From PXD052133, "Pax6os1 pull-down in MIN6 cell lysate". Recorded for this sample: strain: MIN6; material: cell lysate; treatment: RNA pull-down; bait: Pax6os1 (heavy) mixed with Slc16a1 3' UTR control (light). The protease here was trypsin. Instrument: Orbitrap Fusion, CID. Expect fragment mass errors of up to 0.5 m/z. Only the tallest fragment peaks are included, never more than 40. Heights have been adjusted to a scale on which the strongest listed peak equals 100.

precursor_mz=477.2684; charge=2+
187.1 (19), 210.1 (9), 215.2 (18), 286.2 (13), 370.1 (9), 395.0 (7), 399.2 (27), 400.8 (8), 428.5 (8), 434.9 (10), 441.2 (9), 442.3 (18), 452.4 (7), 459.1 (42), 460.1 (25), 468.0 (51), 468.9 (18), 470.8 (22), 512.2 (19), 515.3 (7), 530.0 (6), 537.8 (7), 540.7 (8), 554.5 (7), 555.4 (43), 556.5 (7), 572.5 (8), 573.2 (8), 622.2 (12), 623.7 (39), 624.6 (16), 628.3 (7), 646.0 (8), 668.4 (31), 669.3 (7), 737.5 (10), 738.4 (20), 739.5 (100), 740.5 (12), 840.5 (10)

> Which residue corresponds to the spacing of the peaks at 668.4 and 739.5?
With a residue mass of 71.0, alanine (A) matches the gap of 71.1.

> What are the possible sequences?
DVALLQER[Label:13C(6)15N(4)]
ID confidence: probable

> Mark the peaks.
187.1 (a(2)); 215.2 (b(2)); 286.2 (b(3)); 399.2 (b(4)); 442.3 (y(3)); 468.0 (p-H2O++); 512.2 (b(5)); 555.4 (y(4)); 556.5 (y(4) iso1); 668.4 (y(5)); 669.3 (y(5) iso1); 739.5 (y(6)); 740.5 (y(6) iso1)

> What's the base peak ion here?
m/z 739.5 is y(6): the last 6 residues (ALLQER), charge 1+.

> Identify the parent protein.
Melanoma-associated antigen D1 (Maged1, Q9QYH6), residues 464 to 471; it is shared, with other genes numbering 1.

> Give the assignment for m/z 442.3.
m/z 442.3 = y(3); the last 3 residues (QER), charge 1+.